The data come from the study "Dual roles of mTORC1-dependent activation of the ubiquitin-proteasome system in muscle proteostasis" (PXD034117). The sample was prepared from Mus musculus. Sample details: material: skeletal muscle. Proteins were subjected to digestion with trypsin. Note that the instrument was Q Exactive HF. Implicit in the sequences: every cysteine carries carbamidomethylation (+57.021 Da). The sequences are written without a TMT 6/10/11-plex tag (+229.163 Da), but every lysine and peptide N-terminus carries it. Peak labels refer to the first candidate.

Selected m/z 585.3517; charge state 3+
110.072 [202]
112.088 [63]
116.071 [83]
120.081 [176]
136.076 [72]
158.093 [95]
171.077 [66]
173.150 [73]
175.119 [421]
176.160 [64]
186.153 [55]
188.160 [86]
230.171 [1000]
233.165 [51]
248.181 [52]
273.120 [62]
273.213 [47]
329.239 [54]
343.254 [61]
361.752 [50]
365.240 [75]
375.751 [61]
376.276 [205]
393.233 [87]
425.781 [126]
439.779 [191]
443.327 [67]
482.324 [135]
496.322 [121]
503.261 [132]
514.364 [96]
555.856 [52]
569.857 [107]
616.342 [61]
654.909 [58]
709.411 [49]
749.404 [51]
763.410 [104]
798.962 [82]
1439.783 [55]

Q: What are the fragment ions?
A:
112.088 immonium R-NH3
120.081 immonium F
136.076 immonium Y
158.093 y1-NH3
175.119 y1
230.171 cleaved tag
273.120 y2-NH3
365.240 a1
375.751 b2²⁺
393.233 b1
439.779 b3²⁺
496.322 b4²⁺
503.261 y5
569.857 b5²⁺
616.342 y6
654.909 b7²⁺
763.410 y7

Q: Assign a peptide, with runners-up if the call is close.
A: YKQIFLGGVDR (confidence 0.99)

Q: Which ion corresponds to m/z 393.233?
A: m/z 393.233 is identified as b1, representing the first residue (Y), charge 1+.

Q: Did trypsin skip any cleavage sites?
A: Missed cleavages: 1; C-terminal to K2.

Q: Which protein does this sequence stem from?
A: ADP/ATP translocase 1 (Slc25a4, P48962), residues 95 to 105.

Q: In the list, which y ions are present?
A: y1, y5, y6 and y7.